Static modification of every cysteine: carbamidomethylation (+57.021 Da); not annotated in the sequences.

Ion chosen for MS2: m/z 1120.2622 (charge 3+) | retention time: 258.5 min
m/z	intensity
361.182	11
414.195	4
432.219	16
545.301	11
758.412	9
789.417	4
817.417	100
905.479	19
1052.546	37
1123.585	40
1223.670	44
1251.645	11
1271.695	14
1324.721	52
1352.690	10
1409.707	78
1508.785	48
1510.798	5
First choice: VREDLGFPPLVTPTSQIVGTQAFFNVLAGER
Certainty: highly likely
Mods: none
Precursor mass error: -2.2 ppm
Bonds covered: 14 of 30
Organism: Pseudomonas putida
Neutral mass: 3357.765 Da
Fragment ions:
361.182	11	y3
414.195	4	internal PTSQ
432.219	16	y4
545.301	11	y5
758.412	9	y7
789.417	4	a7
817.417	100	b7
905.479	19	y8
1052.546	37	y9
1123.585	40	y10
1223.670	44	b11
1251.645	11	y11
1271.695	14	y24^2
1324.721	52	b12
1352.690	10	y12
1409.707	78	y13
1508.785	48	y14
1510.798	5	?

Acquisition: The biological source of the sample is Pseudomonas putida KT2440. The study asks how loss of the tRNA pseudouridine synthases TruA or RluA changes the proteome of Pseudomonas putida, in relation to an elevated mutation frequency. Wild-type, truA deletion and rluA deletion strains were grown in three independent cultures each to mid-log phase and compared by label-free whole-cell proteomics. Recorded for this sample: strain: PaW85 (KT2440 isogenic); material: whole cells; genotype: wild type; medium: M9 glucose + casamino acids; time: mid-log phase. Digestion was done with trypsin. Tandem mass spectra were obtained on LTQ Orbitrap XL.